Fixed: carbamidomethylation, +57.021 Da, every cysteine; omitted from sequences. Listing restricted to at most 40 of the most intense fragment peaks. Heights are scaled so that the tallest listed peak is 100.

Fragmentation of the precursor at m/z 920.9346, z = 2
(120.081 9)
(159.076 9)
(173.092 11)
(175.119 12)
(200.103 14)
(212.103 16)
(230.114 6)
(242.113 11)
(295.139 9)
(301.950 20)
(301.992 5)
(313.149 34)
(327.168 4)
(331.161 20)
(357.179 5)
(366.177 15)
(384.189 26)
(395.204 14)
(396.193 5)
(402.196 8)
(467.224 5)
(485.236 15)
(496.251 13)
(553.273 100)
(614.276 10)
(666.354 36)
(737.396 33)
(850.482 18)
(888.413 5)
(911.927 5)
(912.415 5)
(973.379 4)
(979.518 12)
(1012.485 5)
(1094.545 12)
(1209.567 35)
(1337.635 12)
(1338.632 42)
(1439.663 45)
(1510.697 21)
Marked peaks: 175.119: y1; 395.204: y3; 496.251: y4; 553.273: y5; 666.354: y6; 737.396: y7; 850.482: y8; 979.518: y9; 1094.545: y10; 1209.567: y11; 1338.632: y12; 1439.663: y13; 1510.697: y14; 159.076: b2; 230.114: b3; 331.161: b4; 402.196: b5; 212.103: b3-H2O; 313.149: b4-H2O; 384.189: b5-H2O; 485.236: b6-H2O; 614.276: b7-H2O; 973.379: b10-H2O; 911.927: precursor-H2O++; 912.415: precursor-NH3++; 173.092: AT internal
Peptide: ASATATEDDELAIGTGYR (50%); or ASATATEDDELALGTGYR (50%)

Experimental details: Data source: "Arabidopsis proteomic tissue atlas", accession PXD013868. The biological source of the sample is Arabidopsis thaliana. Sample conditions: strain: Columbia-0; genotype: wild type. Digestion was done with trypsin. Instrument: Q Exactive HF, HCD.